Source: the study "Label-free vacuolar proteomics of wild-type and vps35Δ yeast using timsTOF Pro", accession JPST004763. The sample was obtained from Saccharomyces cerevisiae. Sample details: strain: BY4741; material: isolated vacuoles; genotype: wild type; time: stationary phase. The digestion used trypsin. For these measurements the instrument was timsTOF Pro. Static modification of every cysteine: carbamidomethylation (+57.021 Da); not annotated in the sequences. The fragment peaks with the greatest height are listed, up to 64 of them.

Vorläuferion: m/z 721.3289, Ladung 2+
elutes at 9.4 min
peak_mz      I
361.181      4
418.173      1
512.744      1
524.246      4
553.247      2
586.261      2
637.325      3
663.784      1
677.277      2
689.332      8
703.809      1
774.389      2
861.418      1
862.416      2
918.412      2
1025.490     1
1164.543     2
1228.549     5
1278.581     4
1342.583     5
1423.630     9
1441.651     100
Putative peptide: VNGM[Oxidation]YSHIYGER
Reliability: 99%
Chemical formula: C62H92N18O20S
Organism: Saccharomyces cerevisiae
Order taken from the database: G10-R12
Peaks accounted for:
mz,ion
1441.65,precursor
689.33,precursor-CH4SO++
1342.58,y11
1228.55,y10
524.25,y4
1278.58,y11-CH4SO
361.18,y3
637.33,y5
1164.54,y10-CH4SO
586.26,y9++
774.39,y6
918.41,b8
512.74,y8++
418.17,b4
861.42,y7